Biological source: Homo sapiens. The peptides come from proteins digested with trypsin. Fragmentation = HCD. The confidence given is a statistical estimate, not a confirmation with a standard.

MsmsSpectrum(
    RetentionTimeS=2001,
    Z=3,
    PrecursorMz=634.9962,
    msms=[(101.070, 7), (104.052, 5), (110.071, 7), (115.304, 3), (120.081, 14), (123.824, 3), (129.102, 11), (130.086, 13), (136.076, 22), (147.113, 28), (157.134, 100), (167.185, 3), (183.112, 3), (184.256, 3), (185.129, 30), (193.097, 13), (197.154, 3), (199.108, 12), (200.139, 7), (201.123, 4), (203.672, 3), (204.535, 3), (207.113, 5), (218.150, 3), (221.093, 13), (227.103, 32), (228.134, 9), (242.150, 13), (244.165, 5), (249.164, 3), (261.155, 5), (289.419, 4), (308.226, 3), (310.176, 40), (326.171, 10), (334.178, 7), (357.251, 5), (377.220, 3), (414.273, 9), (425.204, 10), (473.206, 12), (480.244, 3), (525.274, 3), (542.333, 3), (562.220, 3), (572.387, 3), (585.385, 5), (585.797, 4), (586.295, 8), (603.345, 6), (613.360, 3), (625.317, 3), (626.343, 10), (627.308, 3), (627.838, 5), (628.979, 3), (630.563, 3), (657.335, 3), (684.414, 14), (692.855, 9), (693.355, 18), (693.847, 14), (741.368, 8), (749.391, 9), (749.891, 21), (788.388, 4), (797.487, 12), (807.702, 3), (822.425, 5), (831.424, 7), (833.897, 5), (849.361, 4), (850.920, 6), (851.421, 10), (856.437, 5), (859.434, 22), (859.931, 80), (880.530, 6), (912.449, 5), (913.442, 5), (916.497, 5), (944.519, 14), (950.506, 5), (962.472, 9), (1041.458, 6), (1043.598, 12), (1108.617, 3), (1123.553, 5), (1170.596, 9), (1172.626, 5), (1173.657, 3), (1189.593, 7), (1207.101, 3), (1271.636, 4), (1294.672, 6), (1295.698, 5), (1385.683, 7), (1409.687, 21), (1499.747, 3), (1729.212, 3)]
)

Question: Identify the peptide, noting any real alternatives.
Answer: {"AIGYLNTGYQRQLN(+0.98)YK": "98%"}

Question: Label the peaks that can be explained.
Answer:
101.07,Q immonium
129.10,y1-H2O
130.09,y1-NH3
136.08,Y immonium
147.11,y1
157.13,a2
185.13,b2
193.10,internal-GY-CO
200.14,internal-LN-CO
221.09,internal-GY
228.13,internal-LN
242.15,b3
310.18,y2
334.18,internal-IGY
425.20,y3
585.80,y9++
693.36,y11++
741.37,y12-NH3++
749.89,y12++
822.43,y13-H2O++
831.42,y13++
850.92,y14-H2O++
851.42,y14-NH3++
859.93,y14++
950.51,y7
1170.60,y9
1271.64,y10
1385.68,y11

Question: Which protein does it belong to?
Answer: Alpha-2-macroglobulin (A2M, P01023), residues 1004 to 1019.

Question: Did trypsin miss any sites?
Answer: 1 in total, after R11.

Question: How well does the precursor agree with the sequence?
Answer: Against the calculated m/z of 634.9951, the error is +1.7 ppm.

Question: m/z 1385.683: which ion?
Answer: What appears at m/z 1385.683 is y11, namely the last 11 residues (NTGYQRQLNYK), charge 1+.